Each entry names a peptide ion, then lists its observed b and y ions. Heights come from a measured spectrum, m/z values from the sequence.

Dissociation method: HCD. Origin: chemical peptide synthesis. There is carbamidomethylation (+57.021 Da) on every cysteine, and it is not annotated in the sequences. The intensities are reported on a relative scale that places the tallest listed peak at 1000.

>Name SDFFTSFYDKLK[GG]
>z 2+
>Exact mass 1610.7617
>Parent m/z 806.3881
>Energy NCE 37
# m/e  Height  assignment
350.135  1000  b3
502.335  770  y3
261.156  700  y1
780.425  620  y5
374.240  570  y2
617.362  570  y4
203.066  560  b2
1014.525  430  y7
1115.573  430  y8
927.493  320  y6
1262.642  130  y9
598.251  70  b5
497.203  60  b4
685.283  20  b6
1351.620  20  b11

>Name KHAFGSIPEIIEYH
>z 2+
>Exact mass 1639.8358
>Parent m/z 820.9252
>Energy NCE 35
# m/e  Height  assignment
156.077  1000  y1
319.140  390  y2
900.446  230  y7
741.404  200  b7
266.161  170  b2
448.183  170  y3
337.198  110  b3
484.267  110  b4
561.267  110  y4
967.500  90  b9
1080.584  90  b10
540.795  60  b10++
628.320  50  b6
674.351  50  y5
756.878  50  y13++
541.288  40  b5
1157.584  40  y10
1304.652  40  y11
1322.710  40  b12
1375.689  40  y12
597.338  30  b11++
1193.668  30  b11
803.393  20  y6
1013.530  10  y8

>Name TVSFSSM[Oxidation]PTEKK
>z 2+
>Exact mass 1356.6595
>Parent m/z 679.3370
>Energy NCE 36
# m/e  Height  assignment
602.351  1000  y5
201.123  944  b2
1157.551  467  y10
923.450  444  y8
288.155  278  b3
275.208  244  y2
836.418  211  y7
1070.519  133  y9
147.113  111  y1
579.279  111  y10++
749.386  100  y6
404.250  89  y3
462.229  89  y8++
535.763  67  y9++
505.298  56  y4
628.813  11  y11++

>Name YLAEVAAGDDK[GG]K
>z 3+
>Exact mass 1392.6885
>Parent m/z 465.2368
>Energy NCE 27
# m/e  Height  assignment
676.326  1000  y5
747.363  690  y6
818.400  520  y7
619.305  380  y4
277.155  290  b2
576.303  290  b5
389.251  270  y2
477.234  250  b4
504.278  230  y3
647.340  220  b6
147.113  200  y1
374.185  160  y6++
310.156  130  y4++
917.469  130  y8
348.192  120  b3
459.238  120  y8++
559.278  100  y10++
338.667  70  y5++
409.704  40  y7++
718.377  40  b7